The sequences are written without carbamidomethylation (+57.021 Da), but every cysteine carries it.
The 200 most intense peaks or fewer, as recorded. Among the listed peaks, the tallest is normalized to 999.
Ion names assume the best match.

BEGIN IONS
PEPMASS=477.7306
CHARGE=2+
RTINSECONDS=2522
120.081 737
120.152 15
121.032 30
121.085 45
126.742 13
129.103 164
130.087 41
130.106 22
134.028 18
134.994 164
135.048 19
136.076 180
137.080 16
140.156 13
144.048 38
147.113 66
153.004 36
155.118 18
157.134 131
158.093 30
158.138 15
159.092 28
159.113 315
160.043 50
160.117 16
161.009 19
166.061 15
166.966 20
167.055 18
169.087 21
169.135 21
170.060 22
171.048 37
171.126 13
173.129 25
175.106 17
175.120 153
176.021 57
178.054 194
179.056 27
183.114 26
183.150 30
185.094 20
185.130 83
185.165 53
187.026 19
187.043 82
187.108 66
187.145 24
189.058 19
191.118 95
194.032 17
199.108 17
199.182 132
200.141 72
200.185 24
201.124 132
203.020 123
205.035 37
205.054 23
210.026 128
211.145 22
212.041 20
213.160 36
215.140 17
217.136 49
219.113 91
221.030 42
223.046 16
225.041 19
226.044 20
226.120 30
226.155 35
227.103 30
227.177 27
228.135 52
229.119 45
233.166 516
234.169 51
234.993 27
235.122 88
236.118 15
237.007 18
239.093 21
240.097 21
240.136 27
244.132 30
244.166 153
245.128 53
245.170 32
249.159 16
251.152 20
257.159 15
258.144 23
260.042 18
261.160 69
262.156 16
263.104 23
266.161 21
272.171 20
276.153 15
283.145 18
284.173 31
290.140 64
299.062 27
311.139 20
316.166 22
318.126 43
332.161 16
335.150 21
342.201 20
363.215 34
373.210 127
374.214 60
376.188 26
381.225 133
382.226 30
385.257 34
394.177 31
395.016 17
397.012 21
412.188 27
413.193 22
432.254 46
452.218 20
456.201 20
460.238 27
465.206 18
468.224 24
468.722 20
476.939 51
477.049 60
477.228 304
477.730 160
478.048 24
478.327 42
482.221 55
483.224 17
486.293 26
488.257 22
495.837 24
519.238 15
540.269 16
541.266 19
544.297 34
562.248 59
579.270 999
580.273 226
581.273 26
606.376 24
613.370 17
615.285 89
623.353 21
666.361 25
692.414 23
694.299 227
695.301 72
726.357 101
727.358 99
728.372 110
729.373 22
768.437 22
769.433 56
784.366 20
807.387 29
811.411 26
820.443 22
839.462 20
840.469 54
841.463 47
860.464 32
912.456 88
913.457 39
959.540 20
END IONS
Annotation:
F immonium: 120.081
F immonium isotope: 121.085
y1-NH3: 158.093
y1: 175.120
a2: 233.166
a2 isotope: 234.169
b2: 261.160
y4++: 290.140
y2-NH3: 318.126
y2: 335.150
b3: 376.188
p++: 477.730
y3: 482.221
y3 isotope: 483.224
y4-NH3: 562.248
y4: 579.270
y4 isotope: 580.273
y4 2nd isotope: 581.273
y5: 694.299
y5 isotope: 695.301
y6: 807.387
Peptide: FIDPFCR
Probability correct: 99%
Modifications: only the fixed ones
Elemental formula: C44H63N11O11S
Monoisotopic mass: 953.4429 Da
Explained intensity: 35%
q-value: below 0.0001
Protein match: Ribosomal RNA processing protein 1 homolog A (RRP1, P56182)
Protein positions: 193-199
Order taken from the database: none

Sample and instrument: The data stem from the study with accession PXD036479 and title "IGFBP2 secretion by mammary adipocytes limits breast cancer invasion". Sample source (organism): Homo sapiens. Experimental condition: material: conditioned medium; extract: GFP-trap immunoprecipitation after DTBP cross-linking. The digesting enzyme was trypsin. Instrument used: Q Exactive HF. Fragmentation used: HCD.